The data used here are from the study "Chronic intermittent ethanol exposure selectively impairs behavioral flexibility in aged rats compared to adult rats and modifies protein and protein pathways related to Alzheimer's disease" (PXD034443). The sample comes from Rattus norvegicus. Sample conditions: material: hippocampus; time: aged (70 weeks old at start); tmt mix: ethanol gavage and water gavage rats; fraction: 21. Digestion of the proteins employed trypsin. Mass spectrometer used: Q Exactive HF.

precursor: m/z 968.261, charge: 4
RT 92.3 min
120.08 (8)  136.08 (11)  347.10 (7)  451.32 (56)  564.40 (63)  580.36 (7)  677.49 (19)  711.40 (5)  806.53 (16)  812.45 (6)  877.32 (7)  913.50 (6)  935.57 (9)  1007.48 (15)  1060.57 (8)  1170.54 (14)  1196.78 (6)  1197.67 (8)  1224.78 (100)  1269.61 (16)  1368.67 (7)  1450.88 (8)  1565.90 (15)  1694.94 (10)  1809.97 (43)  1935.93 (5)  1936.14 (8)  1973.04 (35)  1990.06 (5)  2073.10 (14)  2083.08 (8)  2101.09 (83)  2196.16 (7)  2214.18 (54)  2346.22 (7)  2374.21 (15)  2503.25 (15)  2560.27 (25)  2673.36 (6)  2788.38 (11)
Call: (+304.21)-SSLSLK(+304.21)PEDEDYQLC(+57.02)EGIDFEEIIK(+304.21) (almost certain)
Molecular formula: C153[13C]21H276N32[15N]6O57S
Monoisotopic mass: 3869.0114 Da
Explained intensity: 86%
Bonds covered: 18 of 24
Order not fixed by the main ion series: S1-K6, P7-E8
Peak identities:
| m/z | ion |
|---|---|
| 120.08 | immonium F |
| 136.08 | immonium Y |
| 347.10 | internal-C(+57.02)EG |
| 451.32 | y_1 |
| 564.40 | y_2 |
| 677.49 | y_3 |
| 806.53 | y_4 |
| 935.57 | y_5 |
| 1196.78 | a_6 |
| 1197.67 | y_7 |
| 1224.78 | b_6 |
| 1450.88 | b_8 |
| 1565.90 | b_9 |
| 1694.94 | b_10 |
| 1809.97 | b_11 |
| 1973.04 | b_12 |
| 2073.10 | a_13 |
| 2083.08 | b_13-H2O |
| 2101.09 | b_13 |
| 2196.16 | b_14-H2O |
| 2214.18 | b_14 |
| 2346.22 | a_15 |
| 2374.21 | b_15 |
| 2503.25 | b_16 |
| 2560.27 | b_17 |
| 2673.36 | b_18 |
| 2788.38 | b_19 |